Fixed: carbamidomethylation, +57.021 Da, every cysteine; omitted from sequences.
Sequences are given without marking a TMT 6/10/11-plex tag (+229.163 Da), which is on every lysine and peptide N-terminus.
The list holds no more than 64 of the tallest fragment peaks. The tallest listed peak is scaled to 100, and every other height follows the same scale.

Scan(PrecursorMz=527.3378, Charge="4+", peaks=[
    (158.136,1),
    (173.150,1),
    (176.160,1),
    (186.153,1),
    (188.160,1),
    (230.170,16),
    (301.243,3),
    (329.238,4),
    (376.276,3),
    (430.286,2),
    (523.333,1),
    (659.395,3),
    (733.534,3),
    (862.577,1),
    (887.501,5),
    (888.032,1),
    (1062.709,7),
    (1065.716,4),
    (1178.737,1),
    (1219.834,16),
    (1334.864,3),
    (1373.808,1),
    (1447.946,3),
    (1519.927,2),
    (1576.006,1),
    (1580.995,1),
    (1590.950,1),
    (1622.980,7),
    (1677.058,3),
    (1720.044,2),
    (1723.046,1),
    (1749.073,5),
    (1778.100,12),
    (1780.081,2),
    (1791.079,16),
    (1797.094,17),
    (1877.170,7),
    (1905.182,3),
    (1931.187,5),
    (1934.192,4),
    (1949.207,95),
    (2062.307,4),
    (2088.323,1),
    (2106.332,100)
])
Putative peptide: VTTQIDKEKK
Estimated probability: 0.99
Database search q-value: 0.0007; Observed mass: 2105.322 Da; Order not fixed by the main ion series: none
Peak labels:
tag ion: 230.17
a1+: 301.24
b1+: 329.24
y1+: 376.28
b2+: 430.29
b4+: 659.40
y2+: 733.53
y3+: 862.58
b6+: 887.50
y4+: 1219.83
y5+: 1334.86
b8+: 1373.81
y6+: 1447.95
y7+: 1576.01
y8+: 1677.06
y9+: 1778.10
p+: 2106.33

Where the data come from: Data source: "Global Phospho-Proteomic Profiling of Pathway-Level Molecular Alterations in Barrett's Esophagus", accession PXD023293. This one is from Homo sapiens. Sample details: material: esophageal biopsy; multiplexed: Barrett's esophagus, paired adjacent normal and non-Barrett's control biopsies. Proteins were digested with trypsin. The instrument used was Q Exactive HF-X. Multiply charged fragments may be listed at their singly charged m/z, since the data were charge-deconvoluted.